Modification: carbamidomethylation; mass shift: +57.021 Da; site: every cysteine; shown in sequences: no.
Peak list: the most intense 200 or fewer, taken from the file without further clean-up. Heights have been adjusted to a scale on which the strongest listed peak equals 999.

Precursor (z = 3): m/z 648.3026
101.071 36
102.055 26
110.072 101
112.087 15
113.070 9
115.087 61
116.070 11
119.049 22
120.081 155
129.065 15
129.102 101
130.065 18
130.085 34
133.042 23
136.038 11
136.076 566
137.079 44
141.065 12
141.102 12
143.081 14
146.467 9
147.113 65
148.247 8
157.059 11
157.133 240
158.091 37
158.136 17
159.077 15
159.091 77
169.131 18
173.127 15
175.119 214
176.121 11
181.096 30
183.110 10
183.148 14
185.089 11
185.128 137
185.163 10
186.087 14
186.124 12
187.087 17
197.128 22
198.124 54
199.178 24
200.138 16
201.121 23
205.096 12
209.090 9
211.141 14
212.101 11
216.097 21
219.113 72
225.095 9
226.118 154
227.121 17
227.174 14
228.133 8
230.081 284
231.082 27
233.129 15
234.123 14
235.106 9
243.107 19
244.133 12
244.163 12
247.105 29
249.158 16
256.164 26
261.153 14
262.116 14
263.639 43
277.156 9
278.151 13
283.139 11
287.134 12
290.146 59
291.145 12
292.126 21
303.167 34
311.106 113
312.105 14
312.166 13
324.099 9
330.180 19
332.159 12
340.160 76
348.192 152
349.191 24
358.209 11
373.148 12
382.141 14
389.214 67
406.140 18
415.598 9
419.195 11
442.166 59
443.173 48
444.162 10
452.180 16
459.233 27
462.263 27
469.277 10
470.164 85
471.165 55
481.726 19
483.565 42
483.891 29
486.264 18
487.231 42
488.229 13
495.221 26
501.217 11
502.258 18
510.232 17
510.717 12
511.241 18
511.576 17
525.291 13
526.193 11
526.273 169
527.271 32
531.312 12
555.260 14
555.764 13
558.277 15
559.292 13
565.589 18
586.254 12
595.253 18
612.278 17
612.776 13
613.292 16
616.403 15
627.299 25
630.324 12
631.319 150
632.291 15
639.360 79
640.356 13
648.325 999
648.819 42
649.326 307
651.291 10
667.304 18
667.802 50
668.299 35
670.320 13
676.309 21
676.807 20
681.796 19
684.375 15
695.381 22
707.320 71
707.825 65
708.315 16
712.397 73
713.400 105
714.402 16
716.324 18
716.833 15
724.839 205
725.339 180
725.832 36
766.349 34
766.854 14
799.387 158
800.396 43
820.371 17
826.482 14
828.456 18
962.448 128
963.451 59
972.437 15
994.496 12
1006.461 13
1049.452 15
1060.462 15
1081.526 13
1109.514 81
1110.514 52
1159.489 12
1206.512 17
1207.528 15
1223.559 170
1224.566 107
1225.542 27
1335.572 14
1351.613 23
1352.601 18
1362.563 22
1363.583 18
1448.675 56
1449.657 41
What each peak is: 175.12 [y(1) +R] | 290.15 [y(2) +D] | 389.21 [y(3) +V] | 526.27 [y(4) +H] | 263.64 [y(4)^2] | 639.36 [y(5) +I] | 799.39 [y(6) +C] | 962.45 [y(7) +Y] | 481.73 [y(7)^2] | 1109.51 [y(8) +F] | 555.26 [y(8)^2] | 1223.56 [y(9) +N] | 612.28 [y(9)^2] | 1351.61 [y(10) +Q] | 676.31 [y(10)^2] | 1448.68 [y(11) +P] | 724.84 [y(11)^2] | 185.13 [b(2) +AI] | 348.19 [b(3) +Y] | 495.22 [b(4) +M(+15.99)] | 158.09 [y(1)-17] | 667.30 [y(10)-18^2] | 667.80 [y(10)-17^2] | 716.32 [y(11)-17^2] | 330.18 [b(3)-18] | 157.13 [a(2)] | 198.12 [int(PQ-28)] | 226.12 [int(PQ)] | 234.12 [int(NF-28)] | 243.11 [int(QN)] | 249.16 [int(IY-28)] | 262.12 [int(NF)] | 277.16 [int(IY)] | 311.11 [int(YM(+15.99))] | 324.10 [int(YC)] | 340.16 [int(PQN)] | 471.17 [int(FYC)] | 487.23 [int(PQNF)] | 101.07 [immonium Q] | 110.07 [immonium H] | 112.09 [immonium R-17] | 120.08 [immonium F] | 133.04 [immonium C(cam)] | 136.08 [immonium Y] | 137.08 [immonium Y M+1] | 158.14 [a(2) M+1] | 176.12 [y(1) M+1] | 227.12 [int(PQ) M+1] | 555.76 [y(8)^2 M+1] | 612.78 [y(9)^2 M+1] | 668.30 [y(10)-17^2 M+1] | 676.81 [y(10)^2 M+1] | 725.34 [y(11)^2 M+1] | 800.40 [y(6) M+1] | 963.45 [y(7) M+1] | 1110.51 [y(8) M+1] | 1224.57 [y(9) M+1]
Sequence: AIYM(+15.99)PQNFYCIHVDR
Probability correct: 0.99
Next best: nothing close
Calculated mass: 1941.8866 Da
Precursor error: -0.3 ppm
Intensity explained: 48%
Cleavages seen: 13 of 14
Protein match: Beta-1,3-galactosyl-O-glycosyl-glycoprotein beta-1,6-N-acetylglucosaminyltransferase (Gcnt1, Q09324)
Species: Mus musculus
Order taken from the database: A1-I2

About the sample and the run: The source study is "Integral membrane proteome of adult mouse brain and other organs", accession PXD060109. Source species: Mus musculus. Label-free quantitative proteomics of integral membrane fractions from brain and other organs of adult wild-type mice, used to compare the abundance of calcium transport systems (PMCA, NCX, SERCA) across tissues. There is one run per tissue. Recorded for this sample: genotype: wild type; material: kidney; extract: integral membrane fraction (carbonate-extracted); time: adult. Proteins were cut into peptides with trypsin.